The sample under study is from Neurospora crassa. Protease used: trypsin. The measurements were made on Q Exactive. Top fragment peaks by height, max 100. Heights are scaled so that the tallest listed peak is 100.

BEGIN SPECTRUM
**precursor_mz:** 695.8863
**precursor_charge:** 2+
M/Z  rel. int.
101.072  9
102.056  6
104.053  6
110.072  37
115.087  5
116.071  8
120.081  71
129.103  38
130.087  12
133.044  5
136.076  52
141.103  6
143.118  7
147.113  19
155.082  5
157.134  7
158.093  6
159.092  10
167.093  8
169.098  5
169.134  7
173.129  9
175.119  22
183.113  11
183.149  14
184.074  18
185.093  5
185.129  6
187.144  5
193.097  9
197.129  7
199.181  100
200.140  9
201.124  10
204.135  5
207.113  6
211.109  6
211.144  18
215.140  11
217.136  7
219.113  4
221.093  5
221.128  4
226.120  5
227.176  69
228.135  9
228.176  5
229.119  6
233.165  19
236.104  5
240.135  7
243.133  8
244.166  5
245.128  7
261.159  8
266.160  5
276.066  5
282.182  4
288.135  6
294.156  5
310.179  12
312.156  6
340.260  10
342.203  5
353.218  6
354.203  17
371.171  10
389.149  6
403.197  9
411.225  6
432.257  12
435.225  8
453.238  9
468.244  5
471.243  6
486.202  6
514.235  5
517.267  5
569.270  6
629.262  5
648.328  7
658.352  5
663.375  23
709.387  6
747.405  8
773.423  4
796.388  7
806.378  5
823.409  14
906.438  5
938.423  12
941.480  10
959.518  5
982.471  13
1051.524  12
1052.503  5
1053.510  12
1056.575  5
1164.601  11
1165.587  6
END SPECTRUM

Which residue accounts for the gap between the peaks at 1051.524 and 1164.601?
A residue mass of 113.084, that of leucine or isoleucine (L/I), matches the observed gap of 113.077.

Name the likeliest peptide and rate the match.
IILLDC(cam)PLE(me)YK
Estimated confidence: 90%

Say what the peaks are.
199.181 a2; 227.176 b2; 136.076 immonium Y; 129.103 y1-H2O; 663.375 y5; 147.113 y1; 354.203 internal PLE(me); 823.409 y6; 130.087 y1-NH3; 310.179 y2; 938.423 y7; 1051.524 y8; 1164.601 y9; 340.260 b3; 453.238 y3; 403.197 y6-H2O++; 435.225 y3-H2O; 389.149 internal LDC(cam); 486.202 internal LDC(cam)P; 806.378 y6-NH3; 342.203 internal LLD; 133.044 immonium C(cam); 514.235 internal C(cam)PLE(me); 517.267 internal PLE(me)Y

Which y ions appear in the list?
y1, y2, y3, y5, y6, y7, y8 and y9.